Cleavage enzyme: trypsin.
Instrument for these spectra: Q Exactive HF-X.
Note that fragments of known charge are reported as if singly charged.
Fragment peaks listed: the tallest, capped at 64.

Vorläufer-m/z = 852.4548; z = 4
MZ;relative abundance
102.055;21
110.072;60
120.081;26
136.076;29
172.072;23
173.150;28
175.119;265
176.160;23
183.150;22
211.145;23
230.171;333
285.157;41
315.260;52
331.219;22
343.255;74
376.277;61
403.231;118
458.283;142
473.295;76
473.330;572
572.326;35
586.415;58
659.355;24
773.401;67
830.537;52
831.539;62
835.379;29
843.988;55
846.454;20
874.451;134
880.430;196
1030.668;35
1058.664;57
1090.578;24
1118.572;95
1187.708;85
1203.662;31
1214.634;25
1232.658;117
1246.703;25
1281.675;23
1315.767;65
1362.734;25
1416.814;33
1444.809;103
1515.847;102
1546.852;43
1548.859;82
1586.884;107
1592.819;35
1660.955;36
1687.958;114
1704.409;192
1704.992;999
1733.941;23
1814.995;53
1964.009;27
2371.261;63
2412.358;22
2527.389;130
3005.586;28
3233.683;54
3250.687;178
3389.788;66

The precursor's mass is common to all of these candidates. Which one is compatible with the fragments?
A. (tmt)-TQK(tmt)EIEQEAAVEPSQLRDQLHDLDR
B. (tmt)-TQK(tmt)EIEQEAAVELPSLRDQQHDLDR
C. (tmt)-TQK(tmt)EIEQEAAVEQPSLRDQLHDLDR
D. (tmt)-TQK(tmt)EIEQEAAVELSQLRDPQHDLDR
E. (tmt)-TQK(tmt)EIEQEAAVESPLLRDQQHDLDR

The answer is D. The counts of b and y ions that match are 12 for A, 12 for B, 12 for C, 15 for D and 12 for E.

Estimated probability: 0.99
Ion assignments: 230.171 [tag ion]; 175.119 [y1]; 880.430 [y7]; 2527.389 [b18]; 403.231 [y3]; 1586.884 [b10]; 1444.809 [b8]; 1515.847 [b9]; 1187.708 [b6]; 473.295 [b4^2+]; 1315.767 [b7]; 110.072 [Imm-H]; 1058.664 [b5]; 1814.995 [b12]; 1592.819 [y13]; 1030.668 [a5]; 1416.814 [a8]; 2412.358 [b17]; 331.219 [b1]; 102.055 [Imm-E]